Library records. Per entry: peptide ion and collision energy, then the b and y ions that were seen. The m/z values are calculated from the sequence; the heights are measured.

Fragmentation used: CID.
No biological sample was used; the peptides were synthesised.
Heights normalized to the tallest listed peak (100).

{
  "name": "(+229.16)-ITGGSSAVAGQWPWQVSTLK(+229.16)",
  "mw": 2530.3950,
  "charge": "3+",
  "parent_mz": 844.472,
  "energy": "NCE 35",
  "msms": {"343.25": [12, "b1"], "376.28": [73, "y1"], "388.76": [2, "y5²⁺"], "444.30": [5, "b2"], "452.79": [8, "y6²⁺"], "489.36": [37, "y2"], "501.32": [3, "b3"], "545.83": [5, "y7²⁺"], "558.34": [3, "b4"], "590.41": [17, "y3"], "594.35": [45, "y8²⁺"], "645.38": [8, "b5"], "677.44": [75, "y4"], "687.39": [58, "y9²⁺"], "732.41": [8, "b6"], "751.42": [18, "y10²⁺"], "776.51": [35, "y5"], "779.93": [20, "y11²⁺"], "803.45": [30, "b7"], "815.45": [27, "y12²⁺"], "864.99": [5, "y13²⁺"], "900.50": [2, "y14²⁺"], "902.51": [42, "b8"], "904.57": [13, "y6"], "973.55": [25, "b9"], "987.54": [5, "y16²⁺"], "1016.05": [3, "y17²⁺"], "1030.57": [13, "b10"], "1044.56": [3, "y18²⁺"], "1090.65": [8, "y7"], "1158.63": [50, "b11"], "1187.70": [100, "y8"], "1344.71": [52, "b12"], "1373.78": [12, "y9"]}
}

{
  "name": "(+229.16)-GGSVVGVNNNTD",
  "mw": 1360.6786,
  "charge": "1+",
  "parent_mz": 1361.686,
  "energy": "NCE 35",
  "msms": {"431.25": [26, "b3"], "530.31": [56, "b4"], "577.22": [2, "y5"], "629.38": [100, "b5"], "686.40": [72, "b6"], "733.31": [2, "y7"], "785.47": [85, "b7"], "832.38": [9, "y8"], "899.51": [49, "b8"], "931.45": [1, "y9"], "1013.56": [45, "b9"], "1075.50": [1, "y11"], "1127.60": [63, "b10"], "1228.65": [51, "b11"]}
}

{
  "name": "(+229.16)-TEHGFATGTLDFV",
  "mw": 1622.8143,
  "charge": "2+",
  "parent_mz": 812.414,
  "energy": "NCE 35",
  "msms": {"436.73": [3, "b6²⁺"], "460.26": [2, "b2"], "487.25": [1, "b7²⁺"], "515.76": [3, "b8²⁺"], "566.29": [9, "b9²⁺"], "597.32": [5, "b3"], "622.83": [5, "b10²⁺"], "654.34": [2, "b4"], "680.34": [100, "b11²⁺"], "752.38": [3, "y7"], "753.87": [47, "b12²⁺"], "801.41": [5, "b5"], "872.45": [11, "b6"], "973.49": [4, "b7"], "1027.51": [1, "y10"], "1030.52": [2, "b8"], "1131.56": [2, "b9"], "1244.65": [1, "b10"]}
}

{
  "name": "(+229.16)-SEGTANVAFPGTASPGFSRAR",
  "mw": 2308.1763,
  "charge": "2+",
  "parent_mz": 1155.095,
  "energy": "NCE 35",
  "msms": {"446.24": [10, "b2"], "503.27": [5, "b3"], "602.32": [1, "y12²⁺"], "604.31": [8, "b4"], "636.36": [2, "y5"], "675.35": [10, "b5"], "693.38": [2, "y6"], "711.37": [1, "y14²⁺"], "789.39": [35, "b6"], "790.43": [16, "y7"], "817.92": [3, "y16²⁺"], "853.44": [4, "y17²⁺"], "877.46": [8, "y8"], "888.46": [39, "b7"], "903.97": [4, "y18²⁺"], "932.48": [85, "y19²⁺"], "948.50": [5, "y9"], "959.50": [56, "b8"], "997.00": [7, "y20²⁺"], "1032.52": [10, "b19²⁺"], "1049.55": [4, "y10"], "1068.04": [26, "b20²⁺"], "1106.57": [100, "y11"], "1203.62": [31, "y12"], "1260.64": [5, "b11"], "1350.69": [10, "y13"], "1361.69": [12, "b12"], "1421.73": [9, "y14"], "1432.73": [9, "b13"], "1519.76": [13, "b14"], "1520.80": [11, "y15"], "1616.81": [1, "b15"], "1634.84": [3, "y16"], "1673.83": [3, "b16"], "1705.88": [2, "y17"], "1806.92": [1, "y18"], "1820.90": [2, "b17"], "1863.95": [5, "y19"]}
}

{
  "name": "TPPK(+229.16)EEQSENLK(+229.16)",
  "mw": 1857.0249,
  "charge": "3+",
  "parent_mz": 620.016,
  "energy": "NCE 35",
  "msms": {"199.11": [3, "b2"], "245.18": [2, "y2²⁺"], "296.16": [2, "b3"], "302.21": [2, "y3²⁺"], "327.21": [3, "b4²⁺"], "366.73": [2, "y4²⁺"], "376.28": [46, "y1"], "391.73": [6, "b5²⁺"], "410.24": [2, "y5²⁺"], "456.26": [18, "b6²⁺"], "474.27": [8, "y6²⁺"], "489.36": [27, "y2"], "520.28": [35, "b7²⁺"], "538.79": [7, "y7²⁺"], "563.80": [14, "b8²⁺"], "603.40": [92, "y3"], "628.32": [5, "b9²⁺"], "653.42": [3, "b4"], "685.34": [15, "b10²⁺"], "732.45": [22, "y4"], "741.89": [20, "b11²⁺"], "782.46": [12, "b5"], "819.48": [31, "y5"], "830.47": [100, "y10²⁺"], "879.00": [2, "y11²⁺"], "911.50": [7, "b6"], "947.54": [8, "y6"], "1039.56": [2, "b7"], "1076.58": [2, "y7"]}
}

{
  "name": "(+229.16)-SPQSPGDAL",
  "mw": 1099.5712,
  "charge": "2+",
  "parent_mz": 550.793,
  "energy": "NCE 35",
  "msms": {"203.14": [10, "y2"], "317.20": [6, "b1"], "472.24": [86, "y5"], "559.27": [14, "y6"], "629.35": [100, "b4"], "784.38": [4, "y8"], "898.45": [27, "b7"], "969.48": [4, "b8"]}
}

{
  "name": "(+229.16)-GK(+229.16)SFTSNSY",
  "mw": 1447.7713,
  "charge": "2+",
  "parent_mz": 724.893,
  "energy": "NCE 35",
  "msms": {"269.11": [3, "y2"], "287.19": [2, "b1"], "383.16": [1, "y3"], "439.78": [26, "b4²⁺"], "490.30": [46, "b5²⁺"], "533.82": [22, "b6²⁺"], "571.24": [1, "y5"], "581.80": [19, "y8²⁺"], "590.84": [100, "b7²⁺"], "634.36": [65, "b8²⁺"], "644.45": [21, "b2"], "718.30": [1, "y6"], "731.48": [3, "b3"], "805.34": [1, "y7"], "878.55": [11, "b4"], "979.60": [11, "b5"], "1066.63": [6, "b6"], "1162.59": [3, "y8"], "1180.67": [4, "b7"]}
}

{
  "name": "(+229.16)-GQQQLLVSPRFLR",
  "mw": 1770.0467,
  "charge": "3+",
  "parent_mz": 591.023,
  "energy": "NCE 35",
  "msms": {"175.12": [8, "y1"], "287.19": [10, "b1"], "288.20": [4, "y2"], "344.72": [8, "y5²⁺"], "388.23": [6, "y6²⁺"], "415.25": [27, "b2"], "435.27": [10, "y3"], "437.77": [6, "y7²⁺"], "494.31": [9, "y8²⁺"], "543.31": [22, "b3"], "550.85": [6, "y9²⁺"], "614.88": [6, "y10²⁺"], "668.90": [22, "b10²⁺"], "671.37": [99, "b4"], "678.91": [6, "y11²⁺"], "688.43": [8, "y5"], "742.43": [35, "b11²⁺"], "775.46": [11, "y6"], "784.45": [86, "b5"], "798.97": [100, "b12²⁺"], "874.53": [8, "y7"], "897.54": [23, "b6"], "987.61": [6, "y8"], "996.60": [8, "b7"], "1083.64": [10, "b8"], "1100.69": [1, "y9"]}
}

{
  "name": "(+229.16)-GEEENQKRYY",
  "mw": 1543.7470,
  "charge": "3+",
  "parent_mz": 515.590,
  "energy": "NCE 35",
  "msms": {"182.08": [13, "y1"], "251.13": [2, "y3²⁺"], "287.19": [4, "b1"], "315.17": [6, "y4²⁺"], "345.14": [23, "y2"], "379.20": [10, "y5²⁺"], "416.23": [44, "b2"], "436.22": [44, "y6²⁺"], "500.75": [54, "y7²⁺"], "501.25": [100, "y3"], "545.28": [50, "b3"], "565.27": [13, "y8²⁺"], "600.81": [17, "b8²⁺"], "629.34": [27, "y4"], "674.32": [67, "b4"], "682.34": [15, "b9²⁺"], "757.40": [10, "y5"], "788.36": [12, "b5"], "871.44": [4, "y6"], "916.42": [4, "b6"]}
}

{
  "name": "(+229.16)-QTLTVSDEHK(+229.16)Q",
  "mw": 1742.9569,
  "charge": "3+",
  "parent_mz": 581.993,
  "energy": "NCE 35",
  "msms": {"321.20": [27, "y3²⁺"], "358.23": [5, "b1"], "385.72": [23, "y4²⁺"], "443.24": [12, "y5²⁺"], "459.28": [5, "b2"], "486.75": [20, "y6²⁺"], "504.33": [62, "y2"], "536.29": [8, "y7²⁺"], "572.36": [100, "b3"], "620.82": [45, "b9²⁺"], "641.39": [20, "y3"], "643.35": [4, "y9²⁺"], "673.41": [20, "b4"], "693.87": [8, "y10²⁺"], "770.44": [5, "y4"], "772.48": [15, "b5"], "799.45": [4, "b10²⁺"], "859.51": [7, "b6"], "885.46": [5, "y5"], "972.49": [7, "y6"], "974.54": [50, "b7"], "1103.58": [24, "b8"]}
}

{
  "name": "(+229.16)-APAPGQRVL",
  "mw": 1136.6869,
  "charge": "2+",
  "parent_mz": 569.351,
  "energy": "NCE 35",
  "msms": {"301.21": [31, "b1"], "335.21": [2, "y6²⁺"], "370.72": [2, "y7²⁺"], "398.26": [2, "b2"], "454.27": [39, "b7²⁺"], "469.30": [28, "b3"], "503.80": [12, "b8²⁺"], "623.37": [3, "b5"], "669.40": [13, "y6"], "740.44": [2, "y7"], "751.43": [5, "b6"], "837.49": [100, "y8"]}
}

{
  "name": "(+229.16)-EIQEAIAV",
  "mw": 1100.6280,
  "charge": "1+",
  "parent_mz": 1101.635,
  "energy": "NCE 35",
  "msms": {"359.21": [4, "b1"], "472.30": [6, "b2"], "600.36": [10, "b3"], "729.40": [30, "b4"], "800.44": [71, "b5"], "913.52": [100, "b6"], "984.56": [70, "b7"]}
}

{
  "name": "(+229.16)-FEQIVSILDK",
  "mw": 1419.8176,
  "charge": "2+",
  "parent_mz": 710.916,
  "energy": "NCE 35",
  "msms": {"262.14": [28, "y2"], "288.17": [8, "y5²⁺"], "375.22": [40, "y3"], "377.24": [25, "b1"], "394.25": [3, "y7²⁺"], "458.28": [63, "y8²⁺"], "488.31": [14, "y4"], "506.28": [26, "b2"], "522.80": [5, "y9²⁺"], "575.34": [72, "y5"], "634.34": [51, "b3"], "674.41": [34, "y6"], "747.42": [77, "b4"], "787.49": [9, "y7"], "846.49": [97, "b5"], "915.55": [74, "y8"], "933.52": [100, "b6"], "1044.59": [25, "y9"], "1046.61": [72, "b7"], "1159.69": [65, "b8"], "1274.72": [95, "b9"]}
}